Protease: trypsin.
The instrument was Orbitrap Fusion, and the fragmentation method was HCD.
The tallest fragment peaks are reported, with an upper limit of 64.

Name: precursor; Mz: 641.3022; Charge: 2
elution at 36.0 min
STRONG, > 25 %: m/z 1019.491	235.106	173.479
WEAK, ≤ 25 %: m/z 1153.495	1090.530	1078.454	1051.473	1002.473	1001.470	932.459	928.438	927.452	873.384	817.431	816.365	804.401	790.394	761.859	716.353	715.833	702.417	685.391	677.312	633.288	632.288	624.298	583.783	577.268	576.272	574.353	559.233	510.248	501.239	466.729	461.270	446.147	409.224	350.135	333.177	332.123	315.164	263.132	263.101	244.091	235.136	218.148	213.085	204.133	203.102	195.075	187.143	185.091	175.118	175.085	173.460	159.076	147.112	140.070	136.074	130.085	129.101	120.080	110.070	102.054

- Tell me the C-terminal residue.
  Lysine (K)

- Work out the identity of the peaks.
  147.112 y1, 204.133 y2, 333.177 y3, 461.270 y4, 574.353 y5, 702.417 y6, 817.431 y7, 409.224 y7^2, 932.459 y8, 466.729 y8^2, 1019.491 y9, 510.248 y9^2, 583.783 y10^2, 263.101 b2, 350.135 b3, 1078.454 b9, 129.101 y1-H2O, 130.085 y1-NH3, 315.164 y3-H2O, 685.391 y6-NH3, 1001.470 y9-H2O, 1002.473 y9-NH3, 501.239 y9-H2O^2, 332.123 b3-H2O, 559.233 b10-H2O^2, 235.106 a2, 632.288 precursor-H2O^2, 244.091 int. DQ, 446.147 int. SDDQ, 102.054 E immonium, 120.080 F immonium

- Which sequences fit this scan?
  DFSDDQLKEGK [99%]

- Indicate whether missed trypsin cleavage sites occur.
  1 missed: after K8.

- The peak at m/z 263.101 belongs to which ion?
  You are looking at b2 at m/z 263.101, which corresponds to the first 2 residues (DF), charge 1+.